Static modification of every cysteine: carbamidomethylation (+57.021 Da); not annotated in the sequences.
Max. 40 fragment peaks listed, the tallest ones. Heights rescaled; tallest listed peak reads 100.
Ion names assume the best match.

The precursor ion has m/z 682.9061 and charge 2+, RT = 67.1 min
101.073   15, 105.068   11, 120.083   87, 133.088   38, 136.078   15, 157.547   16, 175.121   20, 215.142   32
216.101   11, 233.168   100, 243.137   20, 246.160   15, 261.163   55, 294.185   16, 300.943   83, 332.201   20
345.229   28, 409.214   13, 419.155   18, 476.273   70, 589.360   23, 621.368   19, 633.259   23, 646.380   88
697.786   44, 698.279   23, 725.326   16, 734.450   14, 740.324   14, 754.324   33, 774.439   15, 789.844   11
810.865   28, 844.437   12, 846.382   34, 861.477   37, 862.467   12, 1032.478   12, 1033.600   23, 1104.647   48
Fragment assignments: {"294.185": "y2", "409.214": "y3", "621.368": "y5", "734.450": "y6", "1033.600": "y9", "1104.647": "y10", "261.163": "b2", "332.201": "b3", "233.168": "a2", "120.083": "imm F"}
Match: FLAADILLVDFK, probability 0.99
Modifications: none; Formula: C67H105N13O17; Calculated monoisotopic mass: 1363.7751 Da; Matched intensity: 33%; Cleavages seen: 6 of 11; Protein: Phosphoribosylaminoimidazole-succinocarboxamide synthase (purC, A0A1D2K8F7); Species: Brochothrix thermosphacta; Observed mass: 1363.798 Da

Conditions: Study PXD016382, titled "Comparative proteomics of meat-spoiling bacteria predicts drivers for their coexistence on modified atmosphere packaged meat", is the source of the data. Sample conditions: material: bacterial cells; medium: meat simulation medium; time: exponential growth phase. Digested with trypsin. Acquired on Q Exactive HF-X with HCD.